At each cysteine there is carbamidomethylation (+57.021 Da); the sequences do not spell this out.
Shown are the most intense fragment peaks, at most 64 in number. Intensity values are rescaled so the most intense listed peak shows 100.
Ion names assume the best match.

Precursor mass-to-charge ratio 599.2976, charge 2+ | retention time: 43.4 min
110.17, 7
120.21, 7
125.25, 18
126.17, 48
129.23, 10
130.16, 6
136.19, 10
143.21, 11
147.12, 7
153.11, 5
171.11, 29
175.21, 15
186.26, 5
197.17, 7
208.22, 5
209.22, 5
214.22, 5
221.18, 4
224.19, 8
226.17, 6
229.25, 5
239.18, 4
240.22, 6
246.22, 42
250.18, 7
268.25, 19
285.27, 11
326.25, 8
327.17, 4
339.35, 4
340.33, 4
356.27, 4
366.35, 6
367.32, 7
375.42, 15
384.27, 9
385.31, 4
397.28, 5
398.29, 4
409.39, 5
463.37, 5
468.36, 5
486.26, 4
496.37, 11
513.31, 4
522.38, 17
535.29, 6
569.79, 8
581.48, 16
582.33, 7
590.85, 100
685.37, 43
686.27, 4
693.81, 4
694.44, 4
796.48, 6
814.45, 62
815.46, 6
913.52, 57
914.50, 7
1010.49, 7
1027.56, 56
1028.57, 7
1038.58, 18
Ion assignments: 120.21 imm(F); 136.19 imm(Y); 143.21 a1; 171.11 b1; 175.21 y1; 229.25 y2-NH3; 246.22 y2; 268.25 b2-NH3; 285.27 b2; 356.27 a3; 366.35 b3-H2O; 367.32 b3-NH3; 375.42 y3; 384.27 b3; 496.37 b4-NH3; 513.31 b4; 522.38 y4; 685.37 y5; 686.27 y5 iso1; 796.48 y6-H2O; 814.45 y6; 815.46 y6 iso1; 913.52 y7; 914.50 y7 iso1; 1010.49 y8-NH3; 1027.56 y8; 1028.57 y8 iso1
Matches:
#1 [Acetyl]-KNVEYFEAR: highly likely
Elemental formula: C54H80N14O17; Monoisotopic mass: 1196.5826 Da; Share of listed intensity explained: 56%; Bond coverage: 8 of 8; Stretches of unproven order: none

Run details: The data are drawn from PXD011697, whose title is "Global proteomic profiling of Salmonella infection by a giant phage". The sample analysed here came from Salmonella phage SPN3US. The sample: material: cells; medium: M9CA medium with glucose. Digest: trypsin. Acquisition was done on Orbitrap Fusion Lumos. Fragments were measured at unit resolution, so match them within 0.5 m/z.